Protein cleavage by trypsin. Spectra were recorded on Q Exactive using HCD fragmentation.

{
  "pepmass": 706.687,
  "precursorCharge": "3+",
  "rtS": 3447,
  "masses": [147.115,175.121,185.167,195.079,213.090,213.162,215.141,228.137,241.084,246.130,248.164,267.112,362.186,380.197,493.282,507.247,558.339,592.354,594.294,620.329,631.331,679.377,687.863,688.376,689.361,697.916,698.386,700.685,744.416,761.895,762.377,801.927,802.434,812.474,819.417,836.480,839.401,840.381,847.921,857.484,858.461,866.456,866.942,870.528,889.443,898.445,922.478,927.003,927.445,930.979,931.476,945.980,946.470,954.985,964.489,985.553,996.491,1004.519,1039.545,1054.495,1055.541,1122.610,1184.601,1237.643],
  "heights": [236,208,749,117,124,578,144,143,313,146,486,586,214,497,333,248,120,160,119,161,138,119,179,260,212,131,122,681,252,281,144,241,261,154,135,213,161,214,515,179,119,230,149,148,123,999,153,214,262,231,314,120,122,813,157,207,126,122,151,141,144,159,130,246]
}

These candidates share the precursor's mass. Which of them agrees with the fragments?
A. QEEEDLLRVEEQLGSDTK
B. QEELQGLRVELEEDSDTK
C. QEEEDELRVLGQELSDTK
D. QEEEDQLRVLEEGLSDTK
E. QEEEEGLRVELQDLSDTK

Which one? A, QEEEDLLRVEEQLGSDTK.

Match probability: 99%
Peak identities:
147.115,y1
241.084,b2-NH3
248.164,y2
507.247,y5
620.329,y6
631.331,y11++
687.863,y12++
700.685,parent-H2O+++
744.416,y13++
801.927,y14++
802.434,y14++ isotope
839.401,b7-H2O
840.381,b7-NH3
866.456,y15++
927.445,b16-NH3++
930.979,y16++
931.476,y16++ isotope
996.491,b8-NH3